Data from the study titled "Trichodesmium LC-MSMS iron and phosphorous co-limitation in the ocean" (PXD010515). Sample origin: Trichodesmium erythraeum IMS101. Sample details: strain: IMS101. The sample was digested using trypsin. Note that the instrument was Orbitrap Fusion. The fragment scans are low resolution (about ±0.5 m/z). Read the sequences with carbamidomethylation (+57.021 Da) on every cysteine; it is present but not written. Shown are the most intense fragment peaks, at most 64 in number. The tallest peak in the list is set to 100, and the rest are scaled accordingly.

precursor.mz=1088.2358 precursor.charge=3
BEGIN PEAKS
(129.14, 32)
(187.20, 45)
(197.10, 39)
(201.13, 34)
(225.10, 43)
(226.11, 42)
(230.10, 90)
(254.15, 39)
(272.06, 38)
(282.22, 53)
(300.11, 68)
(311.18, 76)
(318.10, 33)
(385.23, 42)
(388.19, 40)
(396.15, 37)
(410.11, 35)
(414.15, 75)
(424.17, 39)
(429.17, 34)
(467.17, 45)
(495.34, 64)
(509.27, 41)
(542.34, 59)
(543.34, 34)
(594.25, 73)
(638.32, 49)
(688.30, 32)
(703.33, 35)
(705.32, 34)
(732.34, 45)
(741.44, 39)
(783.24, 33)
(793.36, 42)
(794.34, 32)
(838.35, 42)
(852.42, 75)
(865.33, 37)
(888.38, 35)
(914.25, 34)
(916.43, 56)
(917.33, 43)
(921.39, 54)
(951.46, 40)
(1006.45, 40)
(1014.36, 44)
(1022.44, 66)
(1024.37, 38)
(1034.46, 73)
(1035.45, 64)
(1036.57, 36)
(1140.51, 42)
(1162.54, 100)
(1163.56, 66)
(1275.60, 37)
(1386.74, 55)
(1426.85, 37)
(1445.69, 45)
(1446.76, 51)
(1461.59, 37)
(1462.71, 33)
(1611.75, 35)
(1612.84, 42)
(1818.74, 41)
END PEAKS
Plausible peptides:
- DRPFYNQLQLEGITAAPVNIAVFYKPSPN | 99%
Elemental formula: C151H228N38O43; Calculated monoisotopic mass: 3261.6822 Da; Precursor error: +1.0 ppm; Bond coverage: 16 of 28; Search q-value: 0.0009; Measured neutral mass: 3261.686 Da; Cleavage: one end was not made by the enzyme; Residues the ladder does not order: D1-R2, P3-N6, E11-G12, I13-T14, P17-I20, P26-S27, P28-N29
Explained peaks: y2 (230.10), y4 (414.15), y5 (542.34), y6 (705.32), y7 (852.42), y8 (951.46), y9 (1022.44), y13 (1445.69), b2 (272.06), b6 (793.36), b7 (921.39), b8 (1034.46), b9 (1162.54), b10 (1275.60), b10++ (638.32), b12 (1461.59), b14++ (838.35), b2-H2O (254.15), b9 isotope (1163.56), y13 isotope (1446.76), b12 isotope (1462.71)